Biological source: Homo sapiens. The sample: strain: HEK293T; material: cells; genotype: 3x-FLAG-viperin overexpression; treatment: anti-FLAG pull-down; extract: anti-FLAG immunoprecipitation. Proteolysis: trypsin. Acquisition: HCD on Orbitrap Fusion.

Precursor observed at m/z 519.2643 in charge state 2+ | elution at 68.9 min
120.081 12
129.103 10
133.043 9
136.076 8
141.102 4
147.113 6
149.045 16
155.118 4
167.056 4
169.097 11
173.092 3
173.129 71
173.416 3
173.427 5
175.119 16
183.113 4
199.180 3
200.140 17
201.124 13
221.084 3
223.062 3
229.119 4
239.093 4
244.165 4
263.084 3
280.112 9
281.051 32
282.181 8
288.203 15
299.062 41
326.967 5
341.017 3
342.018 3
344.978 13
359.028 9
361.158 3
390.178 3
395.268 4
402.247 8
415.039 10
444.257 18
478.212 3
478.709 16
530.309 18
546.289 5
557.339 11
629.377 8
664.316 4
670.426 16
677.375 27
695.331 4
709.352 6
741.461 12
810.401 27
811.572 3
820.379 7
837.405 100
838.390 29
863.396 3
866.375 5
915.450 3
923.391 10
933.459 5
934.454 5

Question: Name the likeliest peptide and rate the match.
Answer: TVC(cam)FQNLR (near certain)

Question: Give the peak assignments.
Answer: 837.41 is y6 | 173.13 is a2 | 677.38 is y5 | 530.31 is y4 | 175.12 is y1 | 288.20 is y2 | 201.12 is b2 | 120.08 is imm. F | 133.04 is imm. C(cam) | 402.25 is y3 | 820.38 is y6-NH3 | 183.11 is b2-H2O | 390.18 is internal FQN | 361.16 is b3

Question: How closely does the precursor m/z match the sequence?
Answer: Calc. m/z 519.2635, error +1.6 ppm.